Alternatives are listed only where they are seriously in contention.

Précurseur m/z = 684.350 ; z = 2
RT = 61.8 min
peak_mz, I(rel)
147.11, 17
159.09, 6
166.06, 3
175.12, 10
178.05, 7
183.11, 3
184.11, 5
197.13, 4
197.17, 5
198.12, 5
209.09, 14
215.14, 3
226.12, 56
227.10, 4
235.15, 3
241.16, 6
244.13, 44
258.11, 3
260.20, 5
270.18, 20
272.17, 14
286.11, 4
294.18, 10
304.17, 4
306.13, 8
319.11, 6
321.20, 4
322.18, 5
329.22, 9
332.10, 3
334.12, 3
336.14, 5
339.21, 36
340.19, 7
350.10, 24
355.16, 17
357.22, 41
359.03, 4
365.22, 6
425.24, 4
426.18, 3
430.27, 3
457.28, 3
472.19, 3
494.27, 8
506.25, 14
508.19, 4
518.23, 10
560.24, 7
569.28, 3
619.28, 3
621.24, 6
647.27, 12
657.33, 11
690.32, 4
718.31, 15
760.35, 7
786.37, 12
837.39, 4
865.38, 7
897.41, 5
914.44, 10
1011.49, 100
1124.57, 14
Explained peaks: y1 +K = 147.11 | y2 +F = 294.18 | y3 +A = 365.22 | y4 +E = 494.27 | y5 +Y = 657.33 | y6 +E = 786.37 | y7 +Q = 914.44 | y8 +P = 1011.49 | y8^2 = 506.25 | y9 +L = 1124.57 | b2 +DK = 244.13 | b3 +L = 357.22 | y7-NH3 = 897.41 | b2-H2O = 226.12 | b2-NH3 = 227.10 | b3-H2O = 339.21 | b3-NH3 = 340.19 | a3 = 329.22 | int. QE = 258.11 | int. PQE = 355.16 | int. PQEY = 518.23 | int. PQEYE = 647.27 | int. PQEYEA = 718.31
Best match: DKLPQEYEAFK (confidence 0.99)
Molecular formula: C63H94N14O20
Theoretical neutral mass: 1366.6769 Da
Explained intensity: 65%
Cleavages seen: 9 of 10
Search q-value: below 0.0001
Measured neutral mass: 1366.685 Da

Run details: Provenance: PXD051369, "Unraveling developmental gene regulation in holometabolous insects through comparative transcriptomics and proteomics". Organism of origin: Bombyx mori. Sample details: material: whole animal; time: egg, freshly laid (white); stage: egg. Cleavage enzyme: trypsin. Recorded with HCD fragmentation (instrument: Orbitrap Exploris 480).